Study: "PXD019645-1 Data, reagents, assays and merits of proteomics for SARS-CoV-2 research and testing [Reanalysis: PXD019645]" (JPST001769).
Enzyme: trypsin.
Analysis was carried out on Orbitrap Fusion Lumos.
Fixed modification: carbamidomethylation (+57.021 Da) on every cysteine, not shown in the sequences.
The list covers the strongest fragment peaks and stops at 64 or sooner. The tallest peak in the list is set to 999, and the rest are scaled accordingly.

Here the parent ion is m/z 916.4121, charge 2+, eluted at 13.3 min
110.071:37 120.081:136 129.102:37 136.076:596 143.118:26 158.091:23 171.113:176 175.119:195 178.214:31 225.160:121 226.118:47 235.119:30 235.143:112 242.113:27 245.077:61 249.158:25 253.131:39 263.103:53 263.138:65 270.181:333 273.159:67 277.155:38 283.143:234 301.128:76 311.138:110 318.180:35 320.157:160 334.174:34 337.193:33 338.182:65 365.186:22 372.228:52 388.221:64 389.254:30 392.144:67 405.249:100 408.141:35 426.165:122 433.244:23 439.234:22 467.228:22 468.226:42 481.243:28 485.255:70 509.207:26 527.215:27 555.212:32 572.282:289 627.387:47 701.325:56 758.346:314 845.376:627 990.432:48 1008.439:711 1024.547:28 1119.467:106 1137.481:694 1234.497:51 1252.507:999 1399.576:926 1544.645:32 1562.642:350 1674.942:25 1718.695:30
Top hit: LGVYFDEYSGESFYR [0.99]
Elemental formula: C86H114N18O27
Calculated mass: 1830.8101 Da
Precursor mass error: -0.2 ppm
Cleavages seen: 13 of 14
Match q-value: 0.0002
Ion assignments:
110.071 37 none
120.081 136 immonium F
129.102 37 none
136.076 596 immonium Y
143.118 26 a2
158.091 23 y1-NH3
171.113 176 b2
175.119 195 y1
178.214 31 none
225.160 121 none
226.118 47 none
235.119 30 none
235.143 112 int(VY-CO)
242.113 27 none
245.077 61 int(DE)
249.158 25 none
253.131 39 none
263.103 53 int(FD)
263.138 65 int(VY)
270.181 333 b3
273.159 67 none
277.155 38 none
283.143 234 int(YF-CO)
301.128 76 none
311.138 110 int(YF)
318.180 35 none
320.157 160 none
334.174 34 none
337.193 33 none
338.182 65 y2
365.186 22 none
372.228 52 none
388.221 64 none
389.254 30 none
392.144 67 int(FDE)
405.249 100 a4
408.141 35 int(DEY)
426.165 122 int(YFD)
433.244 23 b4
439.234 22 none
467.228 22 int(GVYF)
468.226 42 y3-NH3
481.243 28 none
485.255 70 y3
509.207 26 none
527.215 27 int(ESFY)
555.212 32 int(YFDE)
572.282 289 y4
627.387 47 none
701.325 56 y5
758.346 314 y6
845.376 627 y7
990.432 48 y8-H2O
1008.439 711 y8
1024.547 28 none
1119.467 106 y9-H2O
1137.481 694 y9
1234.497 51 y10-H2O
1252.507 999 y10
1399.576 926 y11
1544.645 32 y12-H2O
1562.642 350 y12
1674.942 25 none
1718.695 30 none